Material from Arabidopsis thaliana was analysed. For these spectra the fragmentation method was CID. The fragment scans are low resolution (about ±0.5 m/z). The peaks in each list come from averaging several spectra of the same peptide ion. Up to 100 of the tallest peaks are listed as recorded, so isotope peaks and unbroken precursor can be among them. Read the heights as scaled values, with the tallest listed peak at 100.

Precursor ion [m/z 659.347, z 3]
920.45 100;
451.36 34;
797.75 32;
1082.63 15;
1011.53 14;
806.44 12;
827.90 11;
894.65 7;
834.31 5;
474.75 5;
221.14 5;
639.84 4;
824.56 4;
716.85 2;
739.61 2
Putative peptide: (itraq8)-FDELMAAANEEK(itraq8)
ID confidence: 0.90
Matched intensity: 32% | From protein: Uncharacterized protein At2g34160 (At2g34160, O22969) | Position in protein: 110-121 | Species: Arabidopsis thaliana | Stretches of unproven order: F1-A6, A8-E11
Labelled peaks: y1 at 451.36, y4-NH3 at 806.44, y5 at 894.65, b6 at 1011.53, b7 at 1082.63